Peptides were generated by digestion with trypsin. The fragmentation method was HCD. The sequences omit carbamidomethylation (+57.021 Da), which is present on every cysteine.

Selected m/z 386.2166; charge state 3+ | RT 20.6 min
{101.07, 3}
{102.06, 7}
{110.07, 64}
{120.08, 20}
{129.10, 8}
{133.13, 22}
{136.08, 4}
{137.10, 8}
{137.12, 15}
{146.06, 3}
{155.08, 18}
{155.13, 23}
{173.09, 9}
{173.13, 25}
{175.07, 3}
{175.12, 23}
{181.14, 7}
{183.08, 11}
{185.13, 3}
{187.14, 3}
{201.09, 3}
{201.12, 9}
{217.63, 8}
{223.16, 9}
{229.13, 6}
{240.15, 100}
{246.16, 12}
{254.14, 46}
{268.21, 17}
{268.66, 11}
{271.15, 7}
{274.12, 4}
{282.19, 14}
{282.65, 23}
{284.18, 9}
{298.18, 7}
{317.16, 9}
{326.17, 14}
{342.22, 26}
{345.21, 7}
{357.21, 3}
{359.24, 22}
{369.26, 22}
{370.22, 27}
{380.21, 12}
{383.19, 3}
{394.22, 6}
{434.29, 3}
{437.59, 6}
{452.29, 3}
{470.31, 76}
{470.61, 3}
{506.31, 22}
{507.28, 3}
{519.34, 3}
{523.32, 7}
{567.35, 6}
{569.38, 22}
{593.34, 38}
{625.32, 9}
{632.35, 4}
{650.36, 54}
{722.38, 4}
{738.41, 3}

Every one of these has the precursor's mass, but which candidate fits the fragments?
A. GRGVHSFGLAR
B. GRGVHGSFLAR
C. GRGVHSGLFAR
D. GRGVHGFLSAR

GRGVHGSFLAR, labeled B. b and y ions matched to peaks: 9 for A, 13 for B, 10 for C and 10 for D.

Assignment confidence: 99%
Peaks accounted for: 110.07 immonium H | 650.36 y6 | 254.14 b5^2 | 593.34 y5 | 370.22 b4 | 342.22 a4 | 282.65 b6^2 | 175.12 y1 | 359.24 y3 | 506.31 y4 | 120.08 immonium F | 326.17 b7^2 | 246.16 y2 | 380.21 p-H2O^3 | 317.16 b7-H2O^2 | 271.15 b3 | 229.13 y2-NH3 | 394.22 y7^2 | 632.35 y6-H2O | 185.13 internal LA | 507.28 b5